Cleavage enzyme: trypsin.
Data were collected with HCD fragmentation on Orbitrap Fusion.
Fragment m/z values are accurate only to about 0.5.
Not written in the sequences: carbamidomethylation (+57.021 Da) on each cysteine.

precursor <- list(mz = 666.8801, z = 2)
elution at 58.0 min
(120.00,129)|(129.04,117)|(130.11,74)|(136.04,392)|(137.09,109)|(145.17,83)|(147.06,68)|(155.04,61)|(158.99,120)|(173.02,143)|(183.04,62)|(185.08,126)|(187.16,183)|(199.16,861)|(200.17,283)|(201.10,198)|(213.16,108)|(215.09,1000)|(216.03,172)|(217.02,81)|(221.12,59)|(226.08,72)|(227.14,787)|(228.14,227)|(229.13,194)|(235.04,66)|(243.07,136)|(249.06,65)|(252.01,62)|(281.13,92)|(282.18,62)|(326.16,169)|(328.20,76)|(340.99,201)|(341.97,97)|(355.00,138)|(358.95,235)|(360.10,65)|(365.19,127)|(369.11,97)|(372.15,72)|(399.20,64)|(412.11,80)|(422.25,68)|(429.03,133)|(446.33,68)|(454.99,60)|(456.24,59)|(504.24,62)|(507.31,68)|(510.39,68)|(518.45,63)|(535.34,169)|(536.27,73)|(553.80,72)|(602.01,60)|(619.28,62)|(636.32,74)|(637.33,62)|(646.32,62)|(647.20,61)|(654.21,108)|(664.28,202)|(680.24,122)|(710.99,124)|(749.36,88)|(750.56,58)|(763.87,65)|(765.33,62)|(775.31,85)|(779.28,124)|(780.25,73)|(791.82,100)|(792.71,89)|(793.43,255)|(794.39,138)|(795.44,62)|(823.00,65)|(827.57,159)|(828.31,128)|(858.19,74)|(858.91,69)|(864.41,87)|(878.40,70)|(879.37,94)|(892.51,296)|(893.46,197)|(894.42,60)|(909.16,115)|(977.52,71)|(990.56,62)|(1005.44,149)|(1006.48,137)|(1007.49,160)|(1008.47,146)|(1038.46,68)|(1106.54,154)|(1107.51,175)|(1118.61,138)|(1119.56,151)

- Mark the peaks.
  215.09  y2 +PV
328.20  y3 +L
749.36  y7
878.40  y8 +E
1007.49  y9 +E
504.24  y9(2+)
1106.54  y10 +V
553.80  y10(2+)
227.14  b2 +LL
326.16  b3 +V
1005.44  b9
1118.61  b10 +L
199.16  a2
977.52  a9

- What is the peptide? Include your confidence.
  LLVEEGLNHLPV
Certainty: firm, 98%

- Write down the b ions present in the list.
  b2, b3, b9 and b10.

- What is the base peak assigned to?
  m/z 215.09 is y2: the last 2 residues (PV), charge 1+.